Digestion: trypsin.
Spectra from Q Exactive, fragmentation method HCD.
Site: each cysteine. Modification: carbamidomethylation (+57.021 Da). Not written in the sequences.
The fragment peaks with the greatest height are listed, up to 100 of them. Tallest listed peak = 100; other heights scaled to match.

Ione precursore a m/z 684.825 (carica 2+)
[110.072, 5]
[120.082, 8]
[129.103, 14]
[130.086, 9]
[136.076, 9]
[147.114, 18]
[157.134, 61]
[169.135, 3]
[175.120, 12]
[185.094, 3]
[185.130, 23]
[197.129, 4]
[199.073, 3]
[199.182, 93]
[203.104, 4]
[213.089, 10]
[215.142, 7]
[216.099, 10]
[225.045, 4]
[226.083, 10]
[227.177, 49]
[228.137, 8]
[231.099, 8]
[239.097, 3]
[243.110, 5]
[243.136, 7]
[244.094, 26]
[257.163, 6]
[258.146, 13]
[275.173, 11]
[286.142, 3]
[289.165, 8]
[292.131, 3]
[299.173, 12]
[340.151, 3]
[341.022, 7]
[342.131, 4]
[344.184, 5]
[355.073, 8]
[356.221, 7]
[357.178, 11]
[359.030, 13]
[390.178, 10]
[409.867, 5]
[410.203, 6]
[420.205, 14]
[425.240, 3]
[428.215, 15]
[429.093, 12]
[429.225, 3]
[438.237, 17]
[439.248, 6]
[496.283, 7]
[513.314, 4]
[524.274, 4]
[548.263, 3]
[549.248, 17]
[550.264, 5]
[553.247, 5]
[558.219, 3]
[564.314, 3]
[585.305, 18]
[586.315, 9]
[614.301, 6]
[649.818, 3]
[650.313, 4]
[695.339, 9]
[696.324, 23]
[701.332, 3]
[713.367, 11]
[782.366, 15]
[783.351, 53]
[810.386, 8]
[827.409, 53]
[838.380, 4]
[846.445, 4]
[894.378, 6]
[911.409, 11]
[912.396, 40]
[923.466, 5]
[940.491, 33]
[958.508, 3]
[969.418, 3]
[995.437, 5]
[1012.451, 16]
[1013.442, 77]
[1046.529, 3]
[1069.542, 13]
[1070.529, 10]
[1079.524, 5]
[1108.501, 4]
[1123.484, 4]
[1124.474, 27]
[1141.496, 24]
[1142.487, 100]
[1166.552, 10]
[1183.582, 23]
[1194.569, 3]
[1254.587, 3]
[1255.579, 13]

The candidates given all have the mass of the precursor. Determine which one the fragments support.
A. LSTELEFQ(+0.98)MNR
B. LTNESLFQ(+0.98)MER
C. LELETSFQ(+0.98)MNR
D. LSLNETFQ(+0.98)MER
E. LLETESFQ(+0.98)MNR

The answer is E, LLETESFQ(+0.98)MNR. Matched b and y ions by option: 6 for A, 3 for B, 11 for C, 2 for D and 13 for E.

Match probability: 98%
Assignments: y1+ 175.120 | y2+ 289.165 | y3+ 420.205 | y4+ 549.248 | y5+ 696.324 | y6+ 783.351 | y7+ 912.396 | y8+ 1013.442 | y9+ 1142.487 | y10+ 1255.579 | b2+ 227.177 | b3+ 356.221 | b5+ 586.315 | y5-NH3++ 340.151 | y7-H2O+ 894.378 | y8-H2O+ 995.437 | y9-H2O+ 1124.474 | a2+ 199.182 | int(ET-CO) 203.104 | int(ET-H2O) 213.089 | int(LE-CO) 215.142 | int(ET) 231.099 | int(LE) 243.136 | int(LET) 344.184 | Imm-F 120.082